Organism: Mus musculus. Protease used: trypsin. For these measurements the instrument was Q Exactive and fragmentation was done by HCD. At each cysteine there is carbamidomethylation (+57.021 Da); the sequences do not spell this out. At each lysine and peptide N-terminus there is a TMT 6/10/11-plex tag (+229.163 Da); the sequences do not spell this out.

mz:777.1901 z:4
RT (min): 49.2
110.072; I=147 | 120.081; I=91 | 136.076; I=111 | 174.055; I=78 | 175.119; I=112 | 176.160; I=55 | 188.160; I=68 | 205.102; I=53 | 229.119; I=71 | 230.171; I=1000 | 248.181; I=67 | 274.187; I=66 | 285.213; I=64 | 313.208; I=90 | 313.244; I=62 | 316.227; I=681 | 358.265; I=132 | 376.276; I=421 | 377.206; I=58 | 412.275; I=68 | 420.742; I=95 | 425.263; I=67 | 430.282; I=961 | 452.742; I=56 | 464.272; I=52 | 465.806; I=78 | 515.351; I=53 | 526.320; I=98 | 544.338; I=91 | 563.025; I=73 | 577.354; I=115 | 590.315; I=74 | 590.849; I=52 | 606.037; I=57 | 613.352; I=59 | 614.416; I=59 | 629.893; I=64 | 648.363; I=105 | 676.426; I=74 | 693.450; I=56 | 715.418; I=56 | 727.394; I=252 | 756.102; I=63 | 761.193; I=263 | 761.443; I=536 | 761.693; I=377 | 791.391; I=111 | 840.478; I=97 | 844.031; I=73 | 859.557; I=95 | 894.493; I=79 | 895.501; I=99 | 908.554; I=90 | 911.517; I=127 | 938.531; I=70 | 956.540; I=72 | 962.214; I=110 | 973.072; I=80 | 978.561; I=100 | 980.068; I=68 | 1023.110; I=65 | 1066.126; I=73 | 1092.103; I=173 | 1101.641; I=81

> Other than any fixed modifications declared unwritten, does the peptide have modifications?
Yes (oxidation on M1).

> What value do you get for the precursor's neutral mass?
A neutral mass of 3104.731 Da follows from (m/z − 1.00728) × 4.

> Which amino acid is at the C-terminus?
K = lysine.

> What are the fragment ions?
376.276 y1
316.227 y3^2+
859.557 y5
430.282 y5^2+
544.338 y7^2+
844.031 y10^2+
563.025 y10^3+
908.554 y11^2+
606.037 y11^3+
973.072 y12^2+
1066.126 y14^2+
1101.641 y15^2+
377.206 b1
590.315 b3
791.391 b5
358.265 y1-H2O
515.351 y2-NH3
614.416 y3-NH3
412.275 b2-CH4SO
526.320 b3-CH4SO
613.352 b4-CH4SO
727.394 b5-CH4SO
840.478 b6-CH4SO
911.517 b7-CH4SO
761.193 precursor-CH4SO^4+
715.418 KEID internal
230.171 intact tag
761.443 precursor-CH4SO^4+ 13C
761.693 precursor-CH4SO^4+ 13C2

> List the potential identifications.
M(ox)VNSNLASVEELKEIDVEVRK, probability 99%

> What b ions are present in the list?
b1, b3 and b5.